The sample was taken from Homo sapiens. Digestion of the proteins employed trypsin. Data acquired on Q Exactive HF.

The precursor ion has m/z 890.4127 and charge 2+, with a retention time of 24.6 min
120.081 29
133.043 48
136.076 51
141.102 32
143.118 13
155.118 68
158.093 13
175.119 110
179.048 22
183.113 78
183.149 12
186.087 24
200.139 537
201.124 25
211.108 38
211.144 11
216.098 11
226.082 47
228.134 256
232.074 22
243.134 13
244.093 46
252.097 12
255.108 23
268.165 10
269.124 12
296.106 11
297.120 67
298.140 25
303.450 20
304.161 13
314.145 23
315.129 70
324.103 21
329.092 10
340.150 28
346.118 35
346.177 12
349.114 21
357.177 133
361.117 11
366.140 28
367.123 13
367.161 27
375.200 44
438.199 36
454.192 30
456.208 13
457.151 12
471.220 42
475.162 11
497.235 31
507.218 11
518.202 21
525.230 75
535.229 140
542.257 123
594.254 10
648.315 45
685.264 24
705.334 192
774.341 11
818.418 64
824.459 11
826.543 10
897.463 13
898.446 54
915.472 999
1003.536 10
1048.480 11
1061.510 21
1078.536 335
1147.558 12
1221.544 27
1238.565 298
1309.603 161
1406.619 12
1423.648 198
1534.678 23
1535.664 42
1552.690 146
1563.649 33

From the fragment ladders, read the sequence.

The precursor m/z of 890.4127 at charge 2+ translates to a neutral mass of 1778.811 Da.

y series, read from the C-terminus, beginning at water plus a proton (19.018):
y1 175.119: +156.101 = R
y2 304.161: +129.042 = E
y3 375.200: +71.039 = A
y4 535.229: +160.029 = C(+57.02)
y5 648.315: +113.086 = L/I
y6 705.334: +57.019 = G
y7 818.418: +113.084 = L/I
y8 915.472: +97.054 = P
y9 1078.536: +163.064 = Y
y10 1238.565: +160.029 = C(+57.02)
y11 1309.603: +71.038 = A
y12 1423.648: +114.045 = N
y13 1552.690: +129.042 = E
What is left from the last y ion to MH+: 227.13 = a gap, perhaps A + R, or L/I + N, or Q + V

Beginning at a proton (1.007), read the b ions from the N-terminus:
b2 228.134: +227.127 = a gap, perhaps A + R, or L/I + N, or Q + V
b3 357.177: +129.043 = E
b4 471.220: +114.043 = N
b5 542.257: +71.037 = A

These steps get as far as [227.127 Da]ENAC(+57.02)YPLGLC(+57.02)AER, leaving the gaps open. L stands for leucine or isoleucine, which have the same mass.

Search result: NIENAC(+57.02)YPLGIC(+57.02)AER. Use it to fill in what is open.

Gap 227.127 -> NI (227.127)
Calculated mass 1778.808 Da; observed 1778.811 Da.

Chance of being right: 99%
Fragment matches: 133.043 imm. C(cam), 136.076 imm. Y, 158.093 y1-NH3, 175.119 y1, 183.149 internal PL-CO, 186.087 internal NA, 200.139 a2, 211.108 b2-NH3, 211.144 internal PL, 216.098 internal EN-CO, 226.082 internal EN-H2O, 228.134 b2, 232.074 internal AC(+57.02), 243.134 internal IE, 244.093 internal EN, 268.165 internal PLG, 296.106 internal C(+57.02)Y-CO, 297.120 internal ENA-H2O, 304.161 y2, 315.129 internal ENA, 324.103 internal C(+57.02)Y, 340.150 b3-NH3, 346.118 internal NAC(+57.02), 357.177 b3, 361.117 internal C(+57.02)AE, 375.200 y3, 454.192 b4-NH3, 471.220 b4, 475.162 internal ENAC(+57.02), 518.202 y4-NH3, 525.230 b5-NH3, 535.229 y4, 542.257 b5, 648.315 y5, 685.264 b6-NH3, 705.334 y6, 818.418 y7, 897.463 y8-H2O, 898.446 y8-NH3, 915.472 y8, 1061.510 y9-NH3, 1078.536 y9, 1221.544 y10-NH3, 1238.565 y10, 1309.603 y11, 1406.619 y12-NH3, 1423.648 y12, 1534.678 y13-H2O, 1535.664 y13-NH3, 1552.690 y13